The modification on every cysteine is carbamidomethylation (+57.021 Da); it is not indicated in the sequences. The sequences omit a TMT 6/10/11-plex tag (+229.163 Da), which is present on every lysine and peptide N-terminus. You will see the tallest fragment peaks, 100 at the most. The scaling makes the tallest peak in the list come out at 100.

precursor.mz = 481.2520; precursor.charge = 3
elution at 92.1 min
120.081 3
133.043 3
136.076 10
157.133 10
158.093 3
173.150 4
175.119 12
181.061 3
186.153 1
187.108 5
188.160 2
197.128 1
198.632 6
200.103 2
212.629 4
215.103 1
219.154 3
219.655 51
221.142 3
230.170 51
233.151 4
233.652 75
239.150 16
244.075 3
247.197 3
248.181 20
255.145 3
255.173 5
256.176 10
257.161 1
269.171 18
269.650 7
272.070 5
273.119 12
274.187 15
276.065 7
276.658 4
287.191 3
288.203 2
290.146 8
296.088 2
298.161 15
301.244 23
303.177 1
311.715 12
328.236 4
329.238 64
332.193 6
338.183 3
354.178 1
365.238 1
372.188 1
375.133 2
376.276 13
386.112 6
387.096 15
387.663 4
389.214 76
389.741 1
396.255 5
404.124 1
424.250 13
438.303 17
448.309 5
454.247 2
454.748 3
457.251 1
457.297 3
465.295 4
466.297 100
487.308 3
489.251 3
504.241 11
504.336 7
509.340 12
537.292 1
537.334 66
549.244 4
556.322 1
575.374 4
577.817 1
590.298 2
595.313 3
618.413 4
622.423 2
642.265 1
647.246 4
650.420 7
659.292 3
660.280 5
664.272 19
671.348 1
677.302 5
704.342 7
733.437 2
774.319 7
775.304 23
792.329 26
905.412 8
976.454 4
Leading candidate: VHAIQCDVRD, probability 99%
Modified residues: only the fixed ones; Precursor error: -0.3 ppm; Bonds covered: 8 of 9; Organism: Homo sapiens; Cleavage: one end was not made by the enzyme; Order not shown by the fragments: R9-D10
Annotation: 133.04 -> immonium C(cam) | 187.11 -> int(DV-CO) | 215.10 -> int(DV) | 230.17 -> cleaved tag | 233.65 -> b_2++ | 256.18 -> int(VR) | 269.17 -> b_3++ | 273.12 -> y_2-NH3 | 276.07 -> int(CD) | 290.15 -> y_2 | 301.24 -> a_1 | 329.24 -> b_1 | 372.19 -> y_3-NH3 | 375.13 -> int(CDV) | 387.66 -> y_6-H2O++ | 389.21 -> y_3 | 389.74 -> b_5++ | 404.12 -> int(QCD) | 438.30 -> a_2 | 466.30 -> b_2 | 504.24 -> y_4 | 509.34 -> a_3 | 537.33 -> b_3 | 622.42 -> a_4 | 647.25 -> y_5-NH3 | 650.42 -> b_4 | 664.27 -> y_5 | 774.32 -> y_6-H2O | 775.30 -> y_6-NH3 | 792.33 -> y_6 | 905.41 -> y_7 | 976.45 -> y_8

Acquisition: Sample origin: Homo sapiens. Experimental condition: material: lung tissue; clinical group: never-smoker lung adenocarcinoma without EGFR or ALK alteration; extract: tryptic peptides, high-pH reversed-phase fraction, global proteome; fraction: 9. The peptides come from proteins digested with trypsin. The mass spectrometer used was Q Exactive, with HCD as the fragmentation method.